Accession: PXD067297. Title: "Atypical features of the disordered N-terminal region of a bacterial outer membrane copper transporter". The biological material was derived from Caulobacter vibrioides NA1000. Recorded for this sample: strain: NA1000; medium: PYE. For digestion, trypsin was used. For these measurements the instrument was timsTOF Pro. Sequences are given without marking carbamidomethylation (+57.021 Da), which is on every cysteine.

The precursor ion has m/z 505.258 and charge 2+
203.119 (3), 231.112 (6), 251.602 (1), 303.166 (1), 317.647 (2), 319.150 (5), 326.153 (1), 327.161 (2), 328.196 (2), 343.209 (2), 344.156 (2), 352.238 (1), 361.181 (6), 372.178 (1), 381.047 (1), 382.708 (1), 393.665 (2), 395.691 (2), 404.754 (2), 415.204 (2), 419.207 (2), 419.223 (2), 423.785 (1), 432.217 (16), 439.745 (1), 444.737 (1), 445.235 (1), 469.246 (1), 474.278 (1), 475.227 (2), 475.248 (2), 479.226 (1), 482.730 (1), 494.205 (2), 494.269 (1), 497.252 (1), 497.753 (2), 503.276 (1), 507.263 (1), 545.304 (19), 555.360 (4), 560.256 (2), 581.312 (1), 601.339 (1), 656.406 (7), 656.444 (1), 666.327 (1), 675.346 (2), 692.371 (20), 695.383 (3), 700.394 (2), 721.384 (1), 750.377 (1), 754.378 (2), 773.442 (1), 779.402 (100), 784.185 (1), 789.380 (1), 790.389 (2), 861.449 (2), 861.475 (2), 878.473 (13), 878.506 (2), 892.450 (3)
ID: MVSFLAGER (99%)
Mods: none | Chemical formula: C44H72N12O13S | Share of listed intensity explained: 67% | Bond coverage: 6 of 8 | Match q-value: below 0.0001 | Protein match: Acetoacetyl-CoA reductase (CCNA_00545, A0A0H3C629) | Taxon: Caulobacter vibrioides | Precursor neutral mass: 1008.501 Da | Residues whose order the peaks leave open: G7-R9
Fragment assignments: 203.119 = a2, 231.112 = b2, 344.156 = y3-NH3, 361.181 = y3, 432.217 = y4, 439.745 = y8++, 545.304 = y5, 675.346 = y6-NH3, 692.371 = y6, 779.402 = y7, 861.449 = y8-NH3, 878.473 = y8